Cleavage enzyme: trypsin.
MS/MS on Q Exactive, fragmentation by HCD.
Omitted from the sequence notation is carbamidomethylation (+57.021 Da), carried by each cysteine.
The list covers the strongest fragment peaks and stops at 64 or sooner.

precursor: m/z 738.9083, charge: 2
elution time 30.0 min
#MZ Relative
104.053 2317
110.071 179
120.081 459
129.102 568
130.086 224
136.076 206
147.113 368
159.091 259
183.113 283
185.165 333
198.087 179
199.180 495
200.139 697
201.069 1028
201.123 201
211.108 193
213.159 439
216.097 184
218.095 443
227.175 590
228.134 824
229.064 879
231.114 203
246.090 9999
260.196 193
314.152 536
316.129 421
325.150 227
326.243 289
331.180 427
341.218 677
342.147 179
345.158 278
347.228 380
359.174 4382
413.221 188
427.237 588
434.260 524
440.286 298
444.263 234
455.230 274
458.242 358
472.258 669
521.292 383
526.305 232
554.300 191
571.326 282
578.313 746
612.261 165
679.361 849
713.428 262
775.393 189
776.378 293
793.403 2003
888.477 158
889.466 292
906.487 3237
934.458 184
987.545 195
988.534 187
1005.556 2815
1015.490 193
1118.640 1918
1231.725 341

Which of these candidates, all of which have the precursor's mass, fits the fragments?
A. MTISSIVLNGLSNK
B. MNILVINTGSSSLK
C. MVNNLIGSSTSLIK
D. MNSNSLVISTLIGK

B fits best.

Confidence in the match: secure, 99%
Interpreted peaks:
y1: 147.113
y2: 260.196
y3: 347.228
y4: 434.260
y5: 521.292
y6: 578.313
y7: 679.361
y8: 793.403
y9: 906.487
y10: 1005.556
y11: 1118.640
y12: 1231.725
b2: 246.090
b3: 359.174
b4: 472.258
b5: 571.326
y1-H2O: 129.102
y1-NH3: 130.086
y8-H2O: 775.393
y8-NH3: 776.378
y9-H2O: 888.477
y9-NH3: 889.466
y10-H2O: 987.545
y10-NH3: 988.534
b2-NH3: 229.064
b3-NH3: 342.147
b4-NH3: 455.230
b5-NH3: 554.300
a2: 218.095
a3: 331.180
a4: 444.263
internal SL-H2O: 183.113
internal LV-CO: 185.165
internal NT-H2O: 198.087
internal IL-CO: 199.180
internal NI-CO: 200.139
internal SL: 201.123
internal LV: 213.159
internal NT: 216.097
internal IL: 227.175
internal NI: 228.134
internal ILV: 326.243
internal NIL: 341.218
internal NILV: 440.286
immonium M: 104.053